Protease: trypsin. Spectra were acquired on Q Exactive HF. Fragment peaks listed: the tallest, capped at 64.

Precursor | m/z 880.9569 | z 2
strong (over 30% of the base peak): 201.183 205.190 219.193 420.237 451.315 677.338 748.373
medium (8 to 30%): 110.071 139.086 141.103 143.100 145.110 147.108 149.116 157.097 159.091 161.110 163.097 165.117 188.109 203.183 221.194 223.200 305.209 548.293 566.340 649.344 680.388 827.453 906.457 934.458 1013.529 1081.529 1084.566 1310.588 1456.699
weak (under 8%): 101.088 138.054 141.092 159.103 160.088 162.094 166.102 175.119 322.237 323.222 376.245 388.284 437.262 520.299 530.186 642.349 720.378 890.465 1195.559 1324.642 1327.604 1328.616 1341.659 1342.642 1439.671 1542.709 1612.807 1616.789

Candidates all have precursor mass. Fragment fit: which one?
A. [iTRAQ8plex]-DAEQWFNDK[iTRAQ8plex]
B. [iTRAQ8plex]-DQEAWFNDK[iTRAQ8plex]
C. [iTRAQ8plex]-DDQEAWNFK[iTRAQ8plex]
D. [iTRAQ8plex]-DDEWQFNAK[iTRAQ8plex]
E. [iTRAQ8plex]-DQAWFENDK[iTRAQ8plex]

Pick B, [iTRAQ8plex]-DQEAWFNDK[iTRAQ8plex]. How many b and y ions does each candidate match? 12 for A, 15 for B, 4 for C, 4 for D and 9 for E.

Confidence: high
Peak assignments: 420.237 (b1) | 451.315 (y1) | 748.373 (b4) | 677.338 (b3) | 934.458 (b5) | 548.293 (b2) | 1310.588 (b8) | 305.209 (intact tag) | 827.453 (y4) | 906.457 (a5) | 680.388 (y3) | 159.091 (W immonium) | 649.344 (a3) | 1013.529 (y5) | 566.340 (y2) | 1081.529 (b6) | 1084.566 (y6) | 1195.559 (b7) | 1341.659 (y8) | 720.378 (a4) | 1324.642 (y8-NH3) | 520.299 (a2)